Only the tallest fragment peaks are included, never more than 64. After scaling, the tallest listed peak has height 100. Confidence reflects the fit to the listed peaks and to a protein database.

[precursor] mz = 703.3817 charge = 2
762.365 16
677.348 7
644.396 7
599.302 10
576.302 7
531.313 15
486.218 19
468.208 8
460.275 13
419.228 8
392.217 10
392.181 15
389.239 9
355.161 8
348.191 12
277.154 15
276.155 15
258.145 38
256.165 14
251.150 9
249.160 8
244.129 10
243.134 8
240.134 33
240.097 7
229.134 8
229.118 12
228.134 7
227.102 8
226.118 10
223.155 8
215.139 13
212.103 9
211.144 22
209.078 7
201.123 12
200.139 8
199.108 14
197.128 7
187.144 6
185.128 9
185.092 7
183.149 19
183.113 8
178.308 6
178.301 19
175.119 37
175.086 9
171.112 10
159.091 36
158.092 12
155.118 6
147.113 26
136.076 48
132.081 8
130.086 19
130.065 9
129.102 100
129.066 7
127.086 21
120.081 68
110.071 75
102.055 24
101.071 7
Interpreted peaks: 147.113 [y1 +K]; 276.155 [y2 +E]; 389.239 [y3 +L]; 460.275 [y4 +A]; 531.313 [y5 +A]; 644.396 [y6 +I]; 486.218 [b4]; 599.302 [b5 +L]; 762.365 [b6 +Y]; 129.102 [y1-H2O]; 130.086 [y1-NH3]; 258.145 [y2-H2O]; 468.208 [b4-H2O]; 256.165 [int(IAA)]; 348.191 [int(YIA)]; 392.181 [int(DLY)]; 419.228 [int(YIAA)]; 102.055 [Imm-E]; 136.076 [Imm-Y]
Shortlist:
* (ac)-AEKDLYIAALEK	98%
Molecular formula: C64H104N14O21; Calculated monoisotopic mass: 1404.7500 Da; Error: -0.9 ppm; Matched intensity: 39%; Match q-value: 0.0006; Precursor neutral mass: 1404.749 Da; Stretches of unproven order: A1-D4

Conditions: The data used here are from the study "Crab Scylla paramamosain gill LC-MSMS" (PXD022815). The material is from Scylla paramamosain. Label-free proteomics of mud crab gills to study responses to low (5 ppt) and high (33 ppt) salinity compared with 25 ppt control, after 6 hours and 10 days of exposure. Three individuals per group were sampled. Protein digestion was performed with trypsin. Spectra were recorded on Orbitrap Fusion Lumos using HCD fragmentation.